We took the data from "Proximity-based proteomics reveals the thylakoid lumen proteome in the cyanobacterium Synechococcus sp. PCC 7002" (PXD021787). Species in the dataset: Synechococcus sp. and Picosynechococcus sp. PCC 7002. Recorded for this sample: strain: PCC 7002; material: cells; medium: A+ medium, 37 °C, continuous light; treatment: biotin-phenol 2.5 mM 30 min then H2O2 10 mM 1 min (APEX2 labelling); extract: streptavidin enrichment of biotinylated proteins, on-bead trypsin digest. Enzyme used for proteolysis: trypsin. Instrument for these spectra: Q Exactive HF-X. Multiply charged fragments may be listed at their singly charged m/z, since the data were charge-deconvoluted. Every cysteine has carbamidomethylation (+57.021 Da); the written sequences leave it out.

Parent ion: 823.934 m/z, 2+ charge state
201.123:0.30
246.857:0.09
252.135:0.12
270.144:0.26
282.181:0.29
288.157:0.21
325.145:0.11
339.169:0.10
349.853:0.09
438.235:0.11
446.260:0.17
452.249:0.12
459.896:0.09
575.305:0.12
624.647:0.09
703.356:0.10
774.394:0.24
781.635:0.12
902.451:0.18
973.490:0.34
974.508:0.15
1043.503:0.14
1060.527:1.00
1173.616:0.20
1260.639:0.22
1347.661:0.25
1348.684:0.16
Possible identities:
  VSLSSLSAQAQEGELK 0.99
PTMs: none | Molecular formula: C69H119N19O27 | Bond coverage: 10 of 15 | From protein: Translation initiation factor IF-2 (infB, B1XI09) | Measured neutral mass: 1645.853 Da | Order not fixed by the main ion series: V1-L3, G13-K16
Peak identities:
201.123	int SL
270.144	int SLS-18
282.181	b3-18
288.157	int SLS
446.260	y4
575.305	y5
703.356	y6
774.394	y7
902.451	y8
973.490	y9
1043.503	y10-17
1060.527	y10
1173.616	y11
1260.639	y12
1347.661	y13